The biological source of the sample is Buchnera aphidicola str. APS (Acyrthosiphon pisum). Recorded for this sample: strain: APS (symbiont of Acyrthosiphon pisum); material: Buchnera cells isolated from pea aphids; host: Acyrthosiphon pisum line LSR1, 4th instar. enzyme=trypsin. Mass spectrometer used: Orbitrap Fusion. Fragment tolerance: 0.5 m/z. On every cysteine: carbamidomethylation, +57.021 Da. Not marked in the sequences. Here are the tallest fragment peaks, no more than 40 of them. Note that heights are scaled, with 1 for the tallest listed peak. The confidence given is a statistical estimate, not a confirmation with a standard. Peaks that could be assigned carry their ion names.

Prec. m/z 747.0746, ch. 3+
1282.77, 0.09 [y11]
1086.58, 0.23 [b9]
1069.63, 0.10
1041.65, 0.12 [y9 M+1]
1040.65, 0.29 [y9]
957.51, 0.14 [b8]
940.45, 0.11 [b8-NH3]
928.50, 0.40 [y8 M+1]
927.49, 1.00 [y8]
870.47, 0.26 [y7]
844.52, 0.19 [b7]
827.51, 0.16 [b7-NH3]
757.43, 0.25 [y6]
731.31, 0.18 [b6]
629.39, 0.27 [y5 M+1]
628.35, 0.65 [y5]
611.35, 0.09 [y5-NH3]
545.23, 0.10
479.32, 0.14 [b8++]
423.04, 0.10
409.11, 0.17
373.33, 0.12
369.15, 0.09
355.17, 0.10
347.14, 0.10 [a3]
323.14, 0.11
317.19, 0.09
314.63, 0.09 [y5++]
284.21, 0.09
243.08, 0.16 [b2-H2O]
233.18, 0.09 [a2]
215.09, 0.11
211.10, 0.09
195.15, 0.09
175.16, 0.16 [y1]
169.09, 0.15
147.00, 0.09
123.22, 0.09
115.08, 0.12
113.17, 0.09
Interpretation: LFNQNNIIEIIGLEPNLER - very strong
Modified residues: none
Elemental formula: C100H163N27O31
Calculated monoisotopic mass: 2238.2008 Da
Backbone bonds with an ion: 10 of 18
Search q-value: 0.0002
Precursor neutral mass: 2238.202 Da